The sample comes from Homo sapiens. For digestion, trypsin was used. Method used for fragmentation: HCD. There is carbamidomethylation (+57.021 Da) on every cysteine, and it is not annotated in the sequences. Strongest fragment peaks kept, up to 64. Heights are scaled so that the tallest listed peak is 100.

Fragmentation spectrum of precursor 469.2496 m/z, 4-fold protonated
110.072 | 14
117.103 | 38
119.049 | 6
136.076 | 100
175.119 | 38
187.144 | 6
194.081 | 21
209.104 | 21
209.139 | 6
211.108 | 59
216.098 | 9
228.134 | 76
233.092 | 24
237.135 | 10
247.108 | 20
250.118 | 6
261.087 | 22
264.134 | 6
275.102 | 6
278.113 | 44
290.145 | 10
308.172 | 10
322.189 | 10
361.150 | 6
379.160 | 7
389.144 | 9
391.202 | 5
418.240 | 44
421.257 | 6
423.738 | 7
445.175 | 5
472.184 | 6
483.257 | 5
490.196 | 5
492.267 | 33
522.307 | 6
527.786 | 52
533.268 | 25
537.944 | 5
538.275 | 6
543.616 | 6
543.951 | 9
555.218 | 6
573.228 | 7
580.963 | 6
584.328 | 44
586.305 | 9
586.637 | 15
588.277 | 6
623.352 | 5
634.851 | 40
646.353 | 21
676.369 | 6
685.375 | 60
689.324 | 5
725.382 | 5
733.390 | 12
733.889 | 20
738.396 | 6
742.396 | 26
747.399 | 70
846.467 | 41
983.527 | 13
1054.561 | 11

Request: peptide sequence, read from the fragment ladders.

Taking the precursor at m/z 469.2496 with its charge of 4+, we get a neutral mass of 1872.969 Da.

y-ion series, C-terminus onward, starting at 19.018 (water plus a proton):
y1 175.119: +156.101 = R
y2 290.145: +115.026 = D
y3 418.240: +128.095 = K
y4 533.268: +115.028 = D
y5 646.353: +113.085 = L/I
y6 747.399: +101.046 = T
y7 846.467: +99.068 = V
y8 983.527: +137.060 = H
y9 1054.561: +71.034 = A
From the final y ion to the whole peptide (MH+): 819.42 = an unread stretch

Series: b; read from: N-terminus; start: a proton (1.007):
b2 228.134: +227.127 = maybe A + R, or L/I + N, or Q + V; order not shown
b3 391.202: +163.068 = Y

Given the precursor mass, the b ion at 391.202 and the y ion at 1054.561 break bonds that are 429.22 apart: an unread stretch

From these steps alone: [gap 227.127]Y[gap 429.22]AHVTLDKDR. Mass does not tell L from I, so L stands for either.

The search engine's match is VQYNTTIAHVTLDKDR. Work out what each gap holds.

- VQ: calculated 227.127, observed 227.127
- NTTI: calculated 429.222, observed 429.22
Its calculated mass is 1872.969 Da, and the precursor gives 1872.969.

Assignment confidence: very high, 99%
Ions assigned: [(175.12, "y1"), (290.15, "y2"), (418.24, "y3"), (533.27, "y4"), (646.35, "y5"), (747.40, "y6"), (846.47, "y7"), (423.74, "y7²⁺"), (983.53, "y8"), (492.27, "y8²⁺"), (1054.56, "y9"), (527.79, "y9²⁺"), (584.33, "y10²⁺"), (634.85, "y11²⁺"), (685.38, "y12²⁺"), (742.40, "y13²⁺"), (228.13, "b2"), (391.20, "b3"), (483.26, "y8-H2O²⁺"), (676.37, "y12-H2O²⁺"), (733.39, "y13-H2O²⁺"), (733.89, "y13-NH3²⁺"), (211.11, "b2-NH3"), (588.28, "b5-H2O"), (689.32, "b6-H2O"), (209.10, "int. AH"), (209.14, "int. HV-CO"), (216.10, "int. NT"), (237.14, "int. HV"), (250.12, "int. YN-CO"), (278.11, "int. YN"), (308.17, "int. AHV"), (322.19, "int. IAH"), (361.15, "int. YNT-H2O"), (379.16, "int. YNT"), (421.26, "int. IAHV"), (110.07, "H immonium"), (136.08, "Y immonium")]